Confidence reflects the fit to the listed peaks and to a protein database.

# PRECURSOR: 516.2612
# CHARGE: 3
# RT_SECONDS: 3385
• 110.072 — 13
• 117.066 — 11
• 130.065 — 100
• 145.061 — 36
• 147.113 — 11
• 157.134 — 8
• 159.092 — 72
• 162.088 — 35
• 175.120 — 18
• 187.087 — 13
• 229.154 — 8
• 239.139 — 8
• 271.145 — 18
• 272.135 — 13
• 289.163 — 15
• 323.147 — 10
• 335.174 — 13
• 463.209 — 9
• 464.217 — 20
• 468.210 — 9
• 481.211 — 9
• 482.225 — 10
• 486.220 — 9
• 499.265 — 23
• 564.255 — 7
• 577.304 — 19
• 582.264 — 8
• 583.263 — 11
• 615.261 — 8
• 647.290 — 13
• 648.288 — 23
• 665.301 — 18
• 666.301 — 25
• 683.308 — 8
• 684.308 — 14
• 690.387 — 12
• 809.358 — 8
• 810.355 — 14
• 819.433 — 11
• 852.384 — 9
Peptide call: (+42.01)-TLNDELEIIEGMK
Probability correct: 0.90
Also possible: none
Modifications: acetylation on the N-terminus; Chemical formula: C66H111N15O25S; Matched intensity: 18%; Backbone bonds with an ion: 8 of 12; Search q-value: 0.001
What each peak is: 147.113 = y1+, 229.154 = a2+, 239.139 = b2-H2O+, 335.174 = y3+, 464.217 = y4+, 468.210 = b4-H2O+, 486.220 = b4+, 577.304 = y5+, 615.261 = b5+, 690.387 = y6+, 819.433 = y7+

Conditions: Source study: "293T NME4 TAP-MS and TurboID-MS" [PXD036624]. The biological source of the sample is Homo sapiens. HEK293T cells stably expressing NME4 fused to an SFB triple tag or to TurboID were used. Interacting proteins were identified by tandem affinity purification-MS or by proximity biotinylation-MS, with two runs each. Recorded for this sample: strain: HEK293T; material: cells; treatment: bait: NME4. The proteins underwent trypsin digestion. The mass spectrometer used was Q Exactive HF, with HCD as the fragmentation method.